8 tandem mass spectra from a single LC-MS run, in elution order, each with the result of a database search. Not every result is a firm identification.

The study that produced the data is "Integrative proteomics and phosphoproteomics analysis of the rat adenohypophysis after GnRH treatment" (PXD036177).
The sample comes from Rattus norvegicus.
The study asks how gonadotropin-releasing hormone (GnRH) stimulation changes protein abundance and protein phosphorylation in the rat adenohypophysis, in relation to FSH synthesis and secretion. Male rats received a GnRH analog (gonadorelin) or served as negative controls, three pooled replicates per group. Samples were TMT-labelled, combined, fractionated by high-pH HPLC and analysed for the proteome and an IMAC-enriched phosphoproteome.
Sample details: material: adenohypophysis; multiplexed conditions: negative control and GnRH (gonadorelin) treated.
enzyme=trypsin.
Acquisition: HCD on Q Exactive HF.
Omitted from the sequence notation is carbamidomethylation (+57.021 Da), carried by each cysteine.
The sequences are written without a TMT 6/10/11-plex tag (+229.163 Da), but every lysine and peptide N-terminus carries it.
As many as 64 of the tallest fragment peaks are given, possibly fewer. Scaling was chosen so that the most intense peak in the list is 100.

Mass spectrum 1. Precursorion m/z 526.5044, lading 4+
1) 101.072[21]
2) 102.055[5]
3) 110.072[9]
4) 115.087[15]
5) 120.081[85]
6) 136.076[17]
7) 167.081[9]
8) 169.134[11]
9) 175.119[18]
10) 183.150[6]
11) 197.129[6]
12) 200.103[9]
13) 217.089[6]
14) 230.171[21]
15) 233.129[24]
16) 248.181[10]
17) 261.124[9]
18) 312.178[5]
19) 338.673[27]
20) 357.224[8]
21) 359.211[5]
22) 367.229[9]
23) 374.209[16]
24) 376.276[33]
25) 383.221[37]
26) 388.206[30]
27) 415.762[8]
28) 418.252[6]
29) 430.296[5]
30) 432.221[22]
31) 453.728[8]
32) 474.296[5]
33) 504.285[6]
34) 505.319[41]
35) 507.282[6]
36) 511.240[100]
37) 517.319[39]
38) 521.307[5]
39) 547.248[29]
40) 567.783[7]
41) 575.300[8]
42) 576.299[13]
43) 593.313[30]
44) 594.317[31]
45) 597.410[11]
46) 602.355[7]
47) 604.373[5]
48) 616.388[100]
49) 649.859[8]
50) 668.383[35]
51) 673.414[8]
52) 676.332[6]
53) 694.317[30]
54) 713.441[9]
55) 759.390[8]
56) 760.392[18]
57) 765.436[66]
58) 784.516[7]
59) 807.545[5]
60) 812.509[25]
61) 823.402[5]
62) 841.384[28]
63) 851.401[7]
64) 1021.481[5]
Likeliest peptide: HHGDVMDLQFFDQER
Conf.: 0.99
Mods: only the fixed ones
Protein match: Nucleoporin 43 (Nup43, A0ABK0LHU0)
Measured neutral mass: 2101.988 Da
Ions assigned: 511.240 (b7^2), 120.081 (Imm-F), 694.317 (y5), 388.206 (b5^2), 547.248 (y4), 841.384 (y6), 338.673 (b4^2), 432.221 (y3), 101.072 (Imm-Q), 230.171 (cleaved tag), 175.119 (y1), 110.072 (Imm-H), 367.229 (b1), 453.728 (b6^2), 567.783 (b8^2), 676.332 (b4), 504.285 (b2), 102.055 (Imm-E), 1021.481 (b7)
Apparently also in the isolation window: STVVPVPYEK, 3+, precursor 526.32. Ions: 376.276 (y1), 418.252 (b2), 505.319 (y2), 517.319 (b3), 616.388 (b4), 668.383 (y3), 713.441 (b5), 765.436 (y4), 812.509 (b6)

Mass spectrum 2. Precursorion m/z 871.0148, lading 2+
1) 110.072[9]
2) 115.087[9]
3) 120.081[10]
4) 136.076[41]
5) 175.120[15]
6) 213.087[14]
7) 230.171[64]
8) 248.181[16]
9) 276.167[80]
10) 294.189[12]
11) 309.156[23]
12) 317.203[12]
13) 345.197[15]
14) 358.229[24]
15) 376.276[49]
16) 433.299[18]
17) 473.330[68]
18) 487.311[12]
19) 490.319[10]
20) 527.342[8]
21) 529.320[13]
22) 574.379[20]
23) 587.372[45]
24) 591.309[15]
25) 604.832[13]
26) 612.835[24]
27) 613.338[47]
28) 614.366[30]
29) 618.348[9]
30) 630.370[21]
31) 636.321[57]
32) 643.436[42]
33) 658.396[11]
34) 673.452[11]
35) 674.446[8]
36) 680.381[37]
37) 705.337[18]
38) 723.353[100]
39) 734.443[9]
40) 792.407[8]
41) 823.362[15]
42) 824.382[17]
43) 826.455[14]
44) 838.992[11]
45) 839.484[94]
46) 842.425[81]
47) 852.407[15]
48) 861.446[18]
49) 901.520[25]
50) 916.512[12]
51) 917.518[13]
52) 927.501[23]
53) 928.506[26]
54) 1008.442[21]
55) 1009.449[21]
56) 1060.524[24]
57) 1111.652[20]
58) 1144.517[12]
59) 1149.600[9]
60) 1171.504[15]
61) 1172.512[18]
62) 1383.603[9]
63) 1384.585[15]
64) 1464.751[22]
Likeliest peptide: DIATPIPAEEVK
Conf.: 0.90
Mods: only the fixed ones
Measured neutral mass: 1740.015 Da
Ions assigned: 230.171 (cleaved tag), 376.276 (y1), 901.520 (y6), 630.370 (b4), 1111.652 (y8), 345.197 (b1), 529.320 (b3), 317.203 (a1)

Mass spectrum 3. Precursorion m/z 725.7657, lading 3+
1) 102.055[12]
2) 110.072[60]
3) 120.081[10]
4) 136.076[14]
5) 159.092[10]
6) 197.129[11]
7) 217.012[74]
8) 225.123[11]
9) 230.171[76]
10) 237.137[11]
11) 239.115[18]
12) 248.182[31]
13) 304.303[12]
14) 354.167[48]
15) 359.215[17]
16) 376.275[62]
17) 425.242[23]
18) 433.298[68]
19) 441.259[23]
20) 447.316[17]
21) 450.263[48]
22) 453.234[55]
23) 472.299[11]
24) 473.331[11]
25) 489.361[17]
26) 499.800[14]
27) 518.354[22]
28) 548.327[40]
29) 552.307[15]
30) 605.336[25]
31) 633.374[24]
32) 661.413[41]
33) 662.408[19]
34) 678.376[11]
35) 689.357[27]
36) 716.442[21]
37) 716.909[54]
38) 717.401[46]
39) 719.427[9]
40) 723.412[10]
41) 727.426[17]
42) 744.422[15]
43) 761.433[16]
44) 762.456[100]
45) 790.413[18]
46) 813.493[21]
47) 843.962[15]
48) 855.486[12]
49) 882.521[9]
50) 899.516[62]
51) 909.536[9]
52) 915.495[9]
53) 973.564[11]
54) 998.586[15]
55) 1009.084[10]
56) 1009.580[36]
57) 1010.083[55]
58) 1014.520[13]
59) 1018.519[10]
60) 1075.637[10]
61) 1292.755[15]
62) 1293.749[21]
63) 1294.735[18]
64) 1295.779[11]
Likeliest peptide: EIEVEKEELELK
Conf.: 0.90
Mods: only the fixed ones
Protein match: Golgin B1 (Golgb1, G3V6A8)
Measured neutral mass: 2174.275 Da
Ions assigned: 230.171 (cleaved tag), 376.275 (y1), 489.361 (y2), 359.215 (b1), 843.962 (b10^2), 102.055 (Imm-E), 472.299 (b2)

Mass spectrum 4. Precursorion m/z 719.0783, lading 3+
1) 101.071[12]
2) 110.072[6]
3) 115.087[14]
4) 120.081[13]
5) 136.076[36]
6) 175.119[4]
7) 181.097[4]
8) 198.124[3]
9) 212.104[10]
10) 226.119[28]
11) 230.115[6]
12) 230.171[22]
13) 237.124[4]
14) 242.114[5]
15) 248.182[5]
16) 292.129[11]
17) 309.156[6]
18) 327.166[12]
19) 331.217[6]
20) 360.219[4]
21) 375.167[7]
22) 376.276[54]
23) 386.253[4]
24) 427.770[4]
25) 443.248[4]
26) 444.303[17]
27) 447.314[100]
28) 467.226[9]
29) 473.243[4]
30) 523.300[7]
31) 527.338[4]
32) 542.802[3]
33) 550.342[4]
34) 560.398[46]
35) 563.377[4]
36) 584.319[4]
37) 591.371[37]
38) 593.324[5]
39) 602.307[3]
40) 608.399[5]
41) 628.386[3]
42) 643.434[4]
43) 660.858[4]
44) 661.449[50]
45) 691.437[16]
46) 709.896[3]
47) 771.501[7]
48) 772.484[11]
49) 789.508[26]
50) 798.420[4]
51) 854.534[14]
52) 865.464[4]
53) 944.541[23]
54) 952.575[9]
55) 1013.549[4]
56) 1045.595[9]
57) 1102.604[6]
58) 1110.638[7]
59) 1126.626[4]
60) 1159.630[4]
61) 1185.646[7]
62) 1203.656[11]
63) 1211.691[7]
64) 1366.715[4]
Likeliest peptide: TLFQPQTGTYQTLAK
Conf.: 0.99
Mods: only the fixed ones
Protein match: SEC24 homolog C, COPII coat complex component (Sec24c, A0A0G2K626)
Measured neutral mass: 2154.213 Da
Ions assigned: 447.314 (y2), 376.276 (y1), 661.449 (y4), 560.398 (y3), 591.371 (b3), 136.076 (Imm-Y), 226.119 (int. QP), 789.508 (y5), 944.541 (b6), 230.171 (cleaved tag), 444.303 (b2), 120.081 (Imm-F), 327.166 (int. PQT), 101.071 (Imm-Q), 1203.656 (b9), 772.484 (y5-NH3), 292.129 (int. YQ), 212.104 (int. QT-H2O), 952.575 (y6), 1045.595 (b7), 1110.638 (y8), 1185.646 (b9-H2O), 771.501 (y5-H2O), 1211.691 (y9), 331.217 (b1), 230.115 (int. QT), 1102.604 (b8), 309.156 (int. PQT-H2O), 386.253 (y5-H2O^2), 643.434 (y4-H2O), 1366.715 (b10), 563.377 (a3), 198.124 (int. QP-CO), 709.896 (y11-H2O^2)

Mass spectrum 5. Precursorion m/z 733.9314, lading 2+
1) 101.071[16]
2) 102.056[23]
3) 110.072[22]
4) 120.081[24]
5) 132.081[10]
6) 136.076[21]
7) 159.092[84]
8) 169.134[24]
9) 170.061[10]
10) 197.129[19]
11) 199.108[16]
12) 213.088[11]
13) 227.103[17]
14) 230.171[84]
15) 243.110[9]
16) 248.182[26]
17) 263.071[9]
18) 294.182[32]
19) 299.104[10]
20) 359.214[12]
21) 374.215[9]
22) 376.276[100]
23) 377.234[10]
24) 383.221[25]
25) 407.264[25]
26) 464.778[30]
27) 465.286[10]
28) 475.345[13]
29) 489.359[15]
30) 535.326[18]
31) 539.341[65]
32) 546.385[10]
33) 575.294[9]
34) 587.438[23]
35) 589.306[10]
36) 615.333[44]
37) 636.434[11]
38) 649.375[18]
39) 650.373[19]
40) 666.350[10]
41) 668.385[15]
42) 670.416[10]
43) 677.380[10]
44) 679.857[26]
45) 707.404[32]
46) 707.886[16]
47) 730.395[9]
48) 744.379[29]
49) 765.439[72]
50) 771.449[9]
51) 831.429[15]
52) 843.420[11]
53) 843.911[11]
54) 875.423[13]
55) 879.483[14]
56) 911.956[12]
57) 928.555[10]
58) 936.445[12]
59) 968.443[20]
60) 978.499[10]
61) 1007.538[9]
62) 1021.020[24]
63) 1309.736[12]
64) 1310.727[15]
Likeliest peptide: ETELEFLK
Conf.: 0.90
Mods: only the fixed ones
Protein match: Tyrosine-protein phosphatase non-receptor type 13 (Ptpn13, G3V9S3)
Measured neutral mass: 1465.848 Da
Ions assigned: 376.276 (y1), 230.171 (cleaved tag), 120.081 (Imm-F), 102.056 (Imm-E), 831.429 (b5), 489.359 (y2), 359.214 (b1), 636.434 (y3), 589.306 (b3), 978.499 (b6)
Apparently also in the isolation window: KPEDWDEEM[Oxidation]DGEWEPPVIQNPEYK, 5+, precursor 733.56. Ions: 539.341 (y2), 668.385 (y3), 765.439 (y4), 879.483 (y5), 928.555 (b4), 1007.538 (y6)

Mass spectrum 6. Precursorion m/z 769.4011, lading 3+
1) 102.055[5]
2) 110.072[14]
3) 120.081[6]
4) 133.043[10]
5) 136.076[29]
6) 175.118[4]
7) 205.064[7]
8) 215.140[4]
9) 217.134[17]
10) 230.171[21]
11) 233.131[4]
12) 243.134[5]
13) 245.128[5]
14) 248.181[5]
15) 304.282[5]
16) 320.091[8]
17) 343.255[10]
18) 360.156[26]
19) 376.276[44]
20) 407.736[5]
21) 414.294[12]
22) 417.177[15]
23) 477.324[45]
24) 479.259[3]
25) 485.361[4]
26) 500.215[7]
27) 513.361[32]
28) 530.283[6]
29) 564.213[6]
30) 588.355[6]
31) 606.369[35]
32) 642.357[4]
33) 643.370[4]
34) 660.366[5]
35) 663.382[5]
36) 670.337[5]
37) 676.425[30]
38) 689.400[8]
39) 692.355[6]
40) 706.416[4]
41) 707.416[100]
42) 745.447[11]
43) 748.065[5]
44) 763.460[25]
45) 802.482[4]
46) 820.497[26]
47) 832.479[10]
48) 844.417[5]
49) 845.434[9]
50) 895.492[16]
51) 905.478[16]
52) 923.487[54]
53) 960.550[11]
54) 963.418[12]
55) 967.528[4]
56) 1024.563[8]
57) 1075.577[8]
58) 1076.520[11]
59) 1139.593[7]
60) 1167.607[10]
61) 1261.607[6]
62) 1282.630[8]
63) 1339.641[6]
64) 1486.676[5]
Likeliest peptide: IAVYSCPFDGM[Oxidation]ITETK
Conf.: 0.99
Mods: oxidation on M11
Protein match: T-complex protein 1 subunit theta (Cct8, D4ACB8)
Measured neutral mass: 2305.181 Da
Ions assigned: 707.416 (y4), 923.487 (b6), 477.324 (y2), 376.276 (y1), 606.369 (y3), 513.361 (b3), 676.425 (b4), 136.076 (Imm-Y), 360.156 (int. PFD), 820.497 (y5), 763.460 (b5), 230.171 (cleaved tag), 217.134 (int. PF-CO), 905.478 (b6-H2O), 895.492 (a6), 417.177 (int. PFDG), 414.294 (b2), 745.447 (b5-H2O), 133.043 (Imm-C(cam)), 343.255 (b1), 1167.607 (b8), 320.091 (int. DGM[Oxidation]), 1024.563 (y7), 689.400 (y4-H2O), 1282.630 (b9), 1139.593 (y8), 205.064 (int. GM[Oxidation]), 120.081 (Imm-F), 692.355 (y10^2), 564.213 (int. PFDGM[Oxidation]), 1339.641 (b10), 588.355 (y3-H2O), 102.055 (Imm-E), 1486.676 (b11), 245.128 (int. PF), 748.065 (p-CH4SO^3), 215.140 (int. IT), 485.361 (a3), 802.482 (y5-H2O), 967.528 (y6)

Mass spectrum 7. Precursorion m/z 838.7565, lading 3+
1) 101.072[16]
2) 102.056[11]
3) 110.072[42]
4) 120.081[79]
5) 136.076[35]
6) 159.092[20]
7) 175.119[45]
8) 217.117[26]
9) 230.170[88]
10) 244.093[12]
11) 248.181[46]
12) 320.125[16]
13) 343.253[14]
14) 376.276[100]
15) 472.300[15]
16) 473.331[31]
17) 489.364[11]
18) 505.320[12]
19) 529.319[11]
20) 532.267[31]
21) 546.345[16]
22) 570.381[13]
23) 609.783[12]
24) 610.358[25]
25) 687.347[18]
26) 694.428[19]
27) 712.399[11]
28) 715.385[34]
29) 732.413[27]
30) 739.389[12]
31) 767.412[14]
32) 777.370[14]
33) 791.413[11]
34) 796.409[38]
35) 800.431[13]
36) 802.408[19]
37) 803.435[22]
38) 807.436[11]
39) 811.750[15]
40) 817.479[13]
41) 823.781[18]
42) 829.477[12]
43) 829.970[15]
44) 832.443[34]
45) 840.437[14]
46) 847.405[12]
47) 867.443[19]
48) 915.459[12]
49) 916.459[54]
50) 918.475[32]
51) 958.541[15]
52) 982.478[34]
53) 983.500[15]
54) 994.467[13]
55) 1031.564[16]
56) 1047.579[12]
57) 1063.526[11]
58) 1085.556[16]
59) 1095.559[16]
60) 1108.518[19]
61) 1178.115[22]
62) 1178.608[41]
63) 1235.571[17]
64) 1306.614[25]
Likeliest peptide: ELGGESNFGDALLDAGESM[Oxidation]K
Conf.: 0.98
Mods: oxidation on M19
Protein match: Endophilin-A2 (Sh3gl1, O35964)
Measured neutral mass: 2513.248 Da
Ions assigned: 376.276 (y1), 230.170 (cleaved tag), 120.081 (Imm-F), 916.459 (b7), 796.409 (y5), 715.385 (b5), 982.478 (y7), 918.475 (y7-CH4SO), 732.413 (y5-CH4SO), 1306.614 (b11), 802.408 (b6), 867.443 (y6), 1235.571 (b10), 320.125 (int. FGD), 1095.559 (y8), 546.345 (y3-CH4SO), 1031.564 (y8-CH4SO), 472.300 (b2), 244.093 (int. GGE), 739.389 (y4), 1063.526 (b8), 102.056 (Imm-E), 529.319 (b3)

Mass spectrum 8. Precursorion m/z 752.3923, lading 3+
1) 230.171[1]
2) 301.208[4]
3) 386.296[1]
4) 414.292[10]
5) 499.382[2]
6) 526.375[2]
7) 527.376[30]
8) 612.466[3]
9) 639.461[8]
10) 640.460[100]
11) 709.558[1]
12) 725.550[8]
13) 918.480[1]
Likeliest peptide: EDLSPFIIQM[Oxidation]AAEYVQR
Conf.: 0.60
Competing matches: none of these - 0.40
Measured neutral mass: 2254.155 Da
Ions assigned: 230.171 (cleaved tag), 918.480 (b6)